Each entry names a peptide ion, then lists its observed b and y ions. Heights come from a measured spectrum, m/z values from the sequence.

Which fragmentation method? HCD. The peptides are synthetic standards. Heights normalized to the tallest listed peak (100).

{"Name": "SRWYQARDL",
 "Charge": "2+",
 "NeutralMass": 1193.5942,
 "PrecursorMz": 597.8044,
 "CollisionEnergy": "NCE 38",
 "peak_list": [[132.102, 20, "y1+"], [244.140, 46, "b2+"], [247.129, 14, "y2+"], [403.230, 13, "y3+"], [430.220, 17, "b3+"], [474.267, 22, "y4+"], [474.744, 25, "b7++"], [532.257, 39, "b8++"], [593.283, 35, "b4+"], [602.326, 49, "y5+"], [721.342, 50, "b5+"], [765.389, 81, "y6+"], [792.379, 25, "b6+"], [951.468, 100, "y7+"]]}

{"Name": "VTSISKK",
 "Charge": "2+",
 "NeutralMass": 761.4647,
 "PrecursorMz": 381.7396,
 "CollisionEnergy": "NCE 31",
 "peak_list": [[147.113, 23, "y1+"], [201.123, 43, "b2+"], [275.208, 18, "y2+"], [281.682, 3, "y5++"], [288.155, 3, "b3+"], [332.205, 11, "y6++"], [362.240, 38, "y3+"], [475.324, 15, "y4+"], [562.356, 100, "y5+"], [663.404, 83, "y6+"]]}

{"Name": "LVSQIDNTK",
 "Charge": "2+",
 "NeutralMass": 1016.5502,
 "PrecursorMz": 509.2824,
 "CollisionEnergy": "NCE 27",
 "peak_list": [[147.113, 1, "y1+"], [213.160, 41, "b2+"], [248.160, 1, "y2+"], [300.192, 4, "b3+"], [359.690, 1, "y6++"], [362.203, 4, "y3+"], [403.206, 10, "y7++"], [428.250, 2, "b4+"], [452.740, 2, "y8++"], [477.230, 9, "y4+"], [541.334, 1, "b5+"], [590.314, 17, "y5+"], [656.361, 1, "b6+"], [718.373, 6, "y6+"], [805.405, 100, "y7+"], [871.452, 1, "b8+"], [904.473, 7, "y8+"]]}

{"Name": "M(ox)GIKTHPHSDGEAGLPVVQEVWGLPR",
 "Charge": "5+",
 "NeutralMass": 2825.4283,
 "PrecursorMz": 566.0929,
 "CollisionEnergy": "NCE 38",
 "peak_list": [[175.119, 26, "y1+"], [205.064, 9, "b2+"], [272.172, 27, "y2+"], [314.682, 3, "y5++"], [318.148, 17, "b3+"], [385.256, 11, "y3+"], [393.185, 3, "b11+++"], [436.200, 4, "b12+++"], [442.277, 93, "y4+"], [446.243, 7, "b4+"], [503.250, 4, "b9++"], [547.291, 4, "b5+"], [560.764, 8, "b10++"], [589.275, 9, "b11++"], [628.357, 100, "y5+"], [640.362, 5, "y11++"], [653.796, 37, "b12++"], [684.350, 14, "b6+"], [689.314, 10, "b13++"], [717.825, 71, "b14++"], [774.367, 37, "b15++"], [822.894, 5, "b16++"], [856.468, 17, "y7+"], [872.428, 13, "b17++"], [984.526, 16, "y8+"], [1083.595, 16, "y9+"]]}

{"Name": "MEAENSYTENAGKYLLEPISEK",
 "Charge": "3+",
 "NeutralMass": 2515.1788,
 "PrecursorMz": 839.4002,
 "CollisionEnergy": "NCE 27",
 "peak_list": [[147.113, 16, "y1+"], [261.090, 79, "b2+"], [276.155, 11, "y2+"], [332.127, 25, "b3+"], [363.187, 20, "y3+"], [573.324, 74, "y5+"], [702.367, 24, "y6+"], [795.922, 18, "y14++"], [815.451, 23, "y7+"], [846.446, 42, "y15++"], [927.978, 39, "y16++"], [971.494, 49, "y17++"], [1028.515, 91, "y18++"], [1091.598, 29, "y9+"], [1093.037, 39, "y19++"], [1128.555, 100, "y20++"], [1193.076, 26, "y21++"], [1276.715, 11, "y11+"], [1590.837, 10, "y14+"]]}

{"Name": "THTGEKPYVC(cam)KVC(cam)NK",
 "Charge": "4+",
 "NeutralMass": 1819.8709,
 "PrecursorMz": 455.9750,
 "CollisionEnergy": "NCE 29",
 "peak_list": [[131.081, 4, "y2++"], [147.113, 27, "y1+"], [239.114, 93, "b2+"], [260.631, 7, "y4++"], [261.156, 8, "y2+"], [340.162, 16, "b3+"], [389.860, 73, "y9+++"], [397.183, 5, "b4+"], [404.694, 12, "y6++"], [421.186, 33, "y3+"], [454.228, 18, "y7++"], [457.722, 6, "b8++"], [494.579, 22, "y12+++"], [520.255, 35, "y4+"], [526.226, 32, "b5+"], [528.262, 73, "y13+++"], [535.760, 31, "y8++"], [573.948, 14, "y14+++"], [584.286, 100, "y9++"], [648.334, 27, "y10++"], [648.350, 27, "y5+"], [651.319, 7, "b11++"], [654.321, 9, "b6+"], [741.366, 11, "y12++"], [808.380, 20, "y6+"], [907.449, 15, "y7+"], [1070.512, 4, "y8+"]]}

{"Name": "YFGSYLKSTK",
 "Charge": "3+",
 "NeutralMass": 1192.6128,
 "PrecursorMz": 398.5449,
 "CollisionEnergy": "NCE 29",
 "peak_list": [[147.113, 57, "y1+"], [248.160, 19, "y2+"], [311.139, 11, "b2+"], [335.193, 59, "y3+"], [370.221, 38, "y6++"], [413.737, 43, "y7++"], [442.248, 100, "y8++"], [455.193, 4, "b4+"], [463.287, 68, "y4+"], [515.782, 58, "y9++"], [576.372, 92, "y5+"], [739.435, 58, "y6+"], [826.467, 34, "y7+"], [883.488, 66, "y8+"]]}

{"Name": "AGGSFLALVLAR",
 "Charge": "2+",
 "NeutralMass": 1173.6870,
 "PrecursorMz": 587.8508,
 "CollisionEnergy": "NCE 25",
 "peak_list": [[129.066, 5, "b2+"], [175.119, 6, "y1+"], [186.087, 5, "b3+"], [246.156, 14, "y2+"], [273.119, 12, "b4+"], [359.240, 24, "y3+"], [378.261, 1, "y7++"], [420.188, 13, "b5+"], [451.795, 2, "y8++"], [458.309, 32, "y4+"], [495.311, 1, "y9++"], [523.821, 1, "y10++"], [533.272, 18, "b6+"], [552.332, 1, "y11++"], [571.393, 46, "y5+"], [604.309, 11, "b7+"], [642.430, 100, "y6+"], [717.393, 8, "b8+"], [755.514, 60, "y7+"], [816.461, 6, "b9+"], [902.582, 30, "y8+"], [929.545, 3, "b10+"], [989.614, 5, "y9+"], [1000.583, 1, "b11+"], [1046.636, 5, "y10+"], [1103.657, 2, "y11+"]]}

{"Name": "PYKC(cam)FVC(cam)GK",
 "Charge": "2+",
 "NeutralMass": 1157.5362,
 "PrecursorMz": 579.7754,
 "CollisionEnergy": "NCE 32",
 "peak_list": [[147.113, 13, "y1+"], [204.134, 28, "y2+"], [261.123, 34, "b2+"], [364.165, 72, "y3+"], [389.218, 13, "b3+"], [398.197, 1, "b6++"], [449.717, 37, "y7++"], [463.233, 24, "y4+"], [531.249, 31, "y8++"], [549.249, 11, "b4+"], [610.302, 32, "y5+"], [696.317, 7, "b5+"], [770.332, 100, "y6+"], [795.386, 10, "b6+"], [898.427, 92, "y7+"], [955.416, 6, "b7+"], [1012.438, 4, "b8+"], [1061.491, 41, "y8+"]]}

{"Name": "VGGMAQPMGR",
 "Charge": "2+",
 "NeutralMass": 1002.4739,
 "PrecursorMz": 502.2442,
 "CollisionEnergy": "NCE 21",
 "peak_list": [[157.097, 5, "b2+"], [175.119, 20, "y1+"], [214.119, 7, "b3+"], [345.159, 8, "b4+"], [416.196, 16, "b5+"], [424.199, 17, "y8++"], [452.710, 10, "y9++"], [460.234, 100, "y4+"], [544.255, 38, "b6+"], [588.292, 34, "y5+"], [659.329, 67, "y6+"], [847.391, 20, "y8+"], [904.413, 35, "y9+"]]}

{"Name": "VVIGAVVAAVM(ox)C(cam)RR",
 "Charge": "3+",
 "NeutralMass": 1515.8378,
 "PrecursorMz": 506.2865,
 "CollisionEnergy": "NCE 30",
 "peak_list": [[175.119, 5, "y1+"], [199.144, 24, "b2+"], [312.228, 1, "b3+"], [404.699, 1, "y6++"], [440.218, 3, "y7++"], [440.287, 1, "b5+"], [489.752, 6, "y8++"], [539.286, 6, "y9++"], [574.805, 8, "y10++"], [603.316, 58, "y11++"], [659.858, 100, "y12++"], [709.392, 12, "y13++"], [808.392, 1, "y6+"]]}

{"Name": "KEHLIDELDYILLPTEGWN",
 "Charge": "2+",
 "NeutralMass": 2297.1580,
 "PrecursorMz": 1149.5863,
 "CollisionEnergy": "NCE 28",
 "peak_list": [[133.061, 2, "y1+"], [319.140, 5, "y2+"], [376.162, 2, "y3+"], [395.204, 1, "b3+"], [505.204, 5, "y4+"], [508.288, 3, "b4+"], [606.252, 2, "y5+"], [621.372, 5, "b5+"], [628.812, 4, "b10++"], [685.354, 10, "b11++"], [703.305, 100, "y6+"], [736.399, 4, "b6+"], [741.896, 14, "b12++"], [798.438, 9, "b13++"], [816.389, 20, "y7+"], [846.964, 1, "b14++"], [865.441, 3, "b7+"], [929.473, 4, "y8+"], [962.009, 1, "b16++"], [978.525, 5, "b8+"], [990.520, 3, "b17++"], [1042.557, 1, "y9+"], [1083.560, 4, "b18++"], [1093.552, 8, "b9+"], [1256.616, 7, "b10+"], [1369.700, 11, "b11+"], [1482.784, 9, "b12+"], [1595.868, 9, "b13+"]]}

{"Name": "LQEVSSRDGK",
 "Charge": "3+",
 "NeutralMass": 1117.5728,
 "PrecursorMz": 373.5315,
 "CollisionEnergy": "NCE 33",
 "peak_list": [[147.113, 48, "y1+"], [204.134, 37, "y2+"], [242.150, 13, "b2+"], [319.161, 7, "y3+"], [325.167, 16, "y6++"], [374.701, 8, "y7++"], [439.222, 6, "y8++"], [562.294, 16, "y5+"], [649.326, 100, "y6+"], [748.395, 31, "y7+"]]}